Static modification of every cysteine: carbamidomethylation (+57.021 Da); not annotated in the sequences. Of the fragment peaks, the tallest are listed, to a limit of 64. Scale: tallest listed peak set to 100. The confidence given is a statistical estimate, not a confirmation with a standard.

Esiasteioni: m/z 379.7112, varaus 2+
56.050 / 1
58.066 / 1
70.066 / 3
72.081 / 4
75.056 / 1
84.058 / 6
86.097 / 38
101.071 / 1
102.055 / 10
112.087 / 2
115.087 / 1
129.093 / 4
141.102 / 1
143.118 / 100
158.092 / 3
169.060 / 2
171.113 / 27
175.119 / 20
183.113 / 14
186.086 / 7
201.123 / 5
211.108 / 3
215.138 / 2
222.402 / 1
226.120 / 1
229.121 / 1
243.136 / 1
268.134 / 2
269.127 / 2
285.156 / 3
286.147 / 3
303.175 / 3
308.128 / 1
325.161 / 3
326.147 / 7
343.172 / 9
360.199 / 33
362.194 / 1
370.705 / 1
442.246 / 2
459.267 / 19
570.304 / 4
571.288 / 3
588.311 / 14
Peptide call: GLEVGQR (very high, 99%)
PTMs: none | Precursor mass error: -0.5 ppm | Explained intensity: 83% | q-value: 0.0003 | Protein match: Large ribosomal subunit protein uL2 (rplB, Q04MN3) | Protein's organism: Streptococcus pneumoniae | Measured neutral mass: 757.408 Da | Residues whose order the peaks leave open: G1-L2
Labelled peaks: 143.12 (a2), 86.10 (imm. L/I), 360.20 (y3), 171.11 (b2), 175.12 (y1), 459.27 (y4), 588.31 (y5), 102.06 (imm. E), 343.17 (y3-NH3), 186.09 (int GQ), 570.30 (y5-H2O), 72.08 (imm. V), 286.15 (y2-NH3), 158.09 (y1-NH3), 303.18 (y2), 571.29 (y5-NH3), 285.16 (int VGQ), 215.14 (int LE-CO), 112.09 (imm. R-NH3), 243.14 (int LE), 370.71 (precursor-H2O++), 101.07 (imm. Q)

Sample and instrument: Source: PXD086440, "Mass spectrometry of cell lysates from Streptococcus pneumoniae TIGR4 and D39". Organisms in this study: Streptococcus pneumoniae TIGR4 and Streptococcus pneumoniae D39. enzyme=trypsin. MS used: Q Exactive HF.